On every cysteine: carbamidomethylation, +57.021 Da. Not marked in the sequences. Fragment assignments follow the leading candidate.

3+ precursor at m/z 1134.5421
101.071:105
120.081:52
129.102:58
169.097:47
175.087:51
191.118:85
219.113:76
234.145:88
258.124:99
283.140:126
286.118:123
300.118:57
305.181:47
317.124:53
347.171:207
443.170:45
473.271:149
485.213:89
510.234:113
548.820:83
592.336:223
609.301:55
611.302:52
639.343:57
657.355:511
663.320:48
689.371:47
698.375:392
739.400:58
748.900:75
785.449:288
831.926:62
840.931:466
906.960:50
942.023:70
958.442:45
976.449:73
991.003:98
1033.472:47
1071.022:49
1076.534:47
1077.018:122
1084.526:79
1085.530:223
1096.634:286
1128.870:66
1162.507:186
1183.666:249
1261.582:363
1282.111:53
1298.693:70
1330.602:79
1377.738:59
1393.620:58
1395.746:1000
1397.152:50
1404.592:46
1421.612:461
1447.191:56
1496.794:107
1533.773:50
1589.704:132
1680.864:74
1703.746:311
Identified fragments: imm Q 101.071, imm F 120.081, y1-H2O 129.102, internal PA 169.097, a2 191.118, b2 219.113, y2 234.145, internal PAN 283.140, internal PDS 300.118, y3 305.181, internal NW[+15.9949] 317.124, b3 347.171, internal CPAN 443.170, y5 473.271, internal PANW[+15.9949] 485.213, b4 510.234, y11++ 548.820, y12++ 592.336, b5 609.301, internal PDSPTI 611.302, y7-H2O 639.343, y7 657.355, y14-H2O++ 689.371, y14++ 698.375, y15++ 748.900, y8 785.449, y16-H2O++ 840.931, y17++ 906.960, b8-H2O 958.442, b8 976.449, y19++ 991.003, b9 1033.472, y20++ 1071.022, y11 1096.634, parent-NH3+++ 1128.870, b10 1162.507, y12 1183.666, b11 1261.582, y24++ 1282.111, y13 1298.693, y14-H2O 1377.738, a12 1393.620, y14 1395.746, y26++ 1397.152, b12-NH3 1404.592, b12 1421.612, y15 1496.794, b14 1589.704, y16-H2O 1680.864, b15 1703.746
Proposed peptide: AFQYVETHGEVCPANW[+15.9949]TPDSPTIKPSPAASK
Est. probability: 90%
Other contenders: nothing close
Modified residues: oxidation on W16 | Chemical formula: C151H225N39O49S | Calculated mass: 3400.6034 Da | Error: +0.3 ppm | Matched intensity: 87% | Cleavages seen: 22 of 30 | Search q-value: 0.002 | Protein: Thioredoxin-dependent peroxide reductase, mitochondrial (PRDX3, P30048) | Position in protein: 218-248 | Precursor neutral mass: 3400.604 Da | Order not shown by the fragments: A1-F2, E6-T7, P13-A14, P21-I23, P25-S26, P27-A28, S30-K31

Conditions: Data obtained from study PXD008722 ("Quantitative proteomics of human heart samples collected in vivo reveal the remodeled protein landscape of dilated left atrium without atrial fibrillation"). The sample material stems from Homo sapiens. The sample: material: right atrium biopsy; clinical group: mitral valve regurgitation; fraction: 3. Peptides were generated by digestion with trypsin. These are HCD spectra acquired on Q Exactive.